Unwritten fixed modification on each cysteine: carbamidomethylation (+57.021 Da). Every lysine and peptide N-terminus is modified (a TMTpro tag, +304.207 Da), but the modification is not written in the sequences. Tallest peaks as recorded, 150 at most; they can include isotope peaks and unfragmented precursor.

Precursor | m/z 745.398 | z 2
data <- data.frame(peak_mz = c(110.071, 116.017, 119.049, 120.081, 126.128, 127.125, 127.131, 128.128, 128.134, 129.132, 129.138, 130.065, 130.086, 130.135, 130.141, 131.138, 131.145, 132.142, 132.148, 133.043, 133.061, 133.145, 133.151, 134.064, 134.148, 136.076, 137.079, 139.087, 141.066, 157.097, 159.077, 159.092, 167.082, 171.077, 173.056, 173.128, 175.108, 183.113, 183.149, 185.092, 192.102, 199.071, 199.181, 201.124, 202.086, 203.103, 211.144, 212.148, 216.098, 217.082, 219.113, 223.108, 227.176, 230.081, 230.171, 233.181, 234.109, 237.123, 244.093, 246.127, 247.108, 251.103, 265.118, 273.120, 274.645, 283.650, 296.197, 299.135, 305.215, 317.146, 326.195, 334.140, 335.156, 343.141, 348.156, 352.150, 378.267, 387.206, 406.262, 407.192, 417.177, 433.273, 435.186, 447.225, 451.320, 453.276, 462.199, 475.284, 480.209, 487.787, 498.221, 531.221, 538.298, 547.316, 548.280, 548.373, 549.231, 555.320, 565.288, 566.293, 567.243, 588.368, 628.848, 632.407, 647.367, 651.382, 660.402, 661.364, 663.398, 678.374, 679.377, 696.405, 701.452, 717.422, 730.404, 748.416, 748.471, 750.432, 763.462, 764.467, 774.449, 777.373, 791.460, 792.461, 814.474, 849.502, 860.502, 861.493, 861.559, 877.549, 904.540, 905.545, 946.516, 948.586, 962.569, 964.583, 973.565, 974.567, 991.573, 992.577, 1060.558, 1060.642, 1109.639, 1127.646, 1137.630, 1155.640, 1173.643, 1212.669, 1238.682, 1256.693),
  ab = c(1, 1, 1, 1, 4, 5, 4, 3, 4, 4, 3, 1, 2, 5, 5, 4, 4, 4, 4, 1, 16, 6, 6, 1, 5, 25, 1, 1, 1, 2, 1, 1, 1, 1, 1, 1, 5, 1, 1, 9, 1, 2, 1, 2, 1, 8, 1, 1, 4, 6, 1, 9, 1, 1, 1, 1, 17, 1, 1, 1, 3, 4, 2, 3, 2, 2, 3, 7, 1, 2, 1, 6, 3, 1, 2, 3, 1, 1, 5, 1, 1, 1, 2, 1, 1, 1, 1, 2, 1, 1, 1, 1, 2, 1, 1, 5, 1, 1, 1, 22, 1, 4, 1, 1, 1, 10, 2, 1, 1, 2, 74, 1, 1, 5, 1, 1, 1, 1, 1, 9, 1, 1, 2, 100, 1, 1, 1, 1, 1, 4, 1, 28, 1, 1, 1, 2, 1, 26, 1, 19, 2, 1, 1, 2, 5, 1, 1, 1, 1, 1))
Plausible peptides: {"TCLLISYTTN": 0.99}
Modified residues: only the fixed ones
Chemical formula: C59[13C]7H109N13[15N]2O21S
Monoisotopic mass: 1488.7819 Da
Explained intensity: 82%
Residues whose order the peaks leave open: T9-N10
Fragment matches: 126.128 (reporter ion) | 127.125 (reporter ion) | 127.131 (reporter ion) | 128.128 (reporter ion) | 128.134 (reporter ion) | 129.132 (reporter ion) | 129.138 (reporter ion) | 130.135 (reporter ion) | 130.141 (reporter ion) | 131.138 (reporter ion) | 131.145 (reporter ion) | 132.142 (reporter ion) | 132.148 (reporter ion) | 133.043 (immonium C(cam)) | 133.145 (reporter ion) | 133.151 (reporter ion) | 134.148 (reporter ion) | 136.076 (immonium Y) | 137.079 (immonium Y isotope) | 173.128 (IS-CO internal) | 175.108 (TT-CO internal) | 183.113 (IS-H2O internal) | 185.092 (TT-H2O internal) | 199.181 (LL-CO internal) | 201.124 (IS internal) | 203.103 (TT internal) | 216.098 (y2-H2O) | 217.082 (y2-NH3) | 223.108 (SY-CO internal) | 227.176 (LL internal) | 234.109 (y2) | 237.123 (YT-CO internal) | 247.108 (YT-H2O internal) | 251.103 (SY internal) | 265.118 (YT internal) | 305.215 (intact tag) | 317.146 (y3-H2O) | 334.140 (SYT-H2O internal) | 335.156 (y3) | 352.150 (SYT internal) | 378.267 (a1) | 387.206 (CLL internal) | 406.262 (b1) | 480.209 (y4-H2O) | 498.221 (y4) | 538.298 (a2) | 548.280 (b2-H2O) | 566.293 (b2) | 567.243 (y5-H2O) | 651.382 (a3) | 661.364 (b3-H2O) | 679.377 (b3) | 764.467 (a4) | 774.449 (b4-H2O) | 792.461 (b4) | 877.549 (a5) | 905.545 (b5) | 964.583 (a6) | 974.567 (b6-H2O) | 992.577 (b6) | 1127.646 (a7) | 1137.630 (b7-H2O) | 1155.640 (b7) | 1238.682 (b8-H2O) | 1256.693 (b8)

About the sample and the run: Sample organism: Rattus norvegicus. Sample conditions: material: hippocampus; time: young adult (8 weeks old at start); tmt mix: ethanol gavage and water gavage rats; fraction: 11. Digestion protease: trypsin. Spectra were acquired on Q Exactive HF.